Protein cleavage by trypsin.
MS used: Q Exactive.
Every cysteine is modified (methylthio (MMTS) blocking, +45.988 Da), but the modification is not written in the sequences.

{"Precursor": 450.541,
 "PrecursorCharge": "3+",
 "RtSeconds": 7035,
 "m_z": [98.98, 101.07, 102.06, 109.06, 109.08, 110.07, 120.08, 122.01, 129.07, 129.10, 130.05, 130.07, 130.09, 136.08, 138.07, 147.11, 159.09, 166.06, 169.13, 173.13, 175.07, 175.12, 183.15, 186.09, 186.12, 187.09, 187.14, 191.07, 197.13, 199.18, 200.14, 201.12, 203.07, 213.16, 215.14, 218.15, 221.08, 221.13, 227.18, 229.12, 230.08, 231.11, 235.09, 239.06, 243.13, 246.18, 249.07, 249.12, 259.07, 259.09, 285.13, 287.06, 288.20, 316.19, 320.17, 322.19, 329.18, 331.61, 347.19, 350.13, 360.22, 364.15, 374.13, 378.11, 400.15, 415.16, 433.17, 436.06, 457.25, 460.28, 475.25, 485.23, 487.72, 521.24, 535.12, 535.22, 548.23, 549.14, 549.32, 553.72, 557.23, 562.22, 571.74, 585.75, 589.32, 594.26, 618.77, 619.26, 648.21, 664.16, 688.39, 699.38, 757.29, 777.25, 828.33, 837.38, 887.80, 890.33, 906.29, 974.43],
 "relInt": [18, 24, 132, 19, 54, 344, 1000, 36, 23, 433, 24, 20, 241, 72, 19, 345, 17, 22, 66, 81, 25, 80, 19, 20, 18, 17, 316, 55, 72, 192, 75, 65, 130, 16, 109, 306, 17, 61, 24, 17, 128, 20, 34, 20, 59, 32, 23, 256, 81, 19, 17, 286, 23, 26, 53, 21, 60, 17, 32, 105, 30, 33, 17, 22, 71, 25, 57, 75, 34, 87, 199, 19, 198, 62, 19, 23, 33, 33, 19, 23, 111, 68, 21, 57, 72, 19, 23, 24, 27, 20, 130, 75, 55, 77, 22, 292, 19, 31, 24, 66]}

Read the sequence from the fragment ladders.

Precursor at m/z 450.541 and 3+, hence neutral mass 1348.601 Da.

y ladder from the C-terminus, baseline water + proton = 19.018:
y1 147.11: +128.09 = K
y2 218.15: +71.04 = A
y3 347.19: +129.04 = E
y4 460.28: +113.09 = L/I
y5 589.32: +129.04 = E
y6 688.39: +99.07 = V
y7 837.38: +148.99 = C(+45.99)
y8 974.43: +137.05 = H
Difference between MH+ and the last y ion: 375.18 = an unassigned stretch

b ladder, starting at 1.007 for a proton, read from the N-terminus:
b2 227.18: +226.17 = a mass that would fit L/I + L/I
b(n) 890.33: +663.15 = an unassigned stretch

Across the two ladders, b 227.18 to the complement of y 974.43: 149.01 = C(+45.99)

Partial sequence: [gap 226.17]CHCVELEAK. Leu and Ile weigh the same, so both are written L.

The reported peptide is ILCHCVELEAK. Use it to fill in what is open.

226.17: IL, 226.168 by calculation
The peptide's calculated mass is 1348.601 Da.

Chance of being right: 0.99
Explained peaks:
- 147.11: y1
- 218.15: y2
- 347.19: y3
- 460.28: y4
- 589.32: y5
- 688.39: y6
- 837.38: y7
- 974.43: y8
- 487.72: y8^2+
- 562.22: y9^2+
- 618.77: y10^2+
- 227.18: b2
- 331.61: b5^2+
- 890.33: b7
- 129.10: y1-18
- 130.09: y1-17
- 200.14: y2-18
- 201.12: y2-17
- 329.18: y3-18
- 199.18: a2
- 378.11: internal CVE
- 400.15: internal LCH
- 436.06: internal CHC
- 535.12: internal CHCV
- 549.14: internal LCHC
- 102.06: imm. E
- 110.07: imm. H
- 619.26: y10^2+ isotope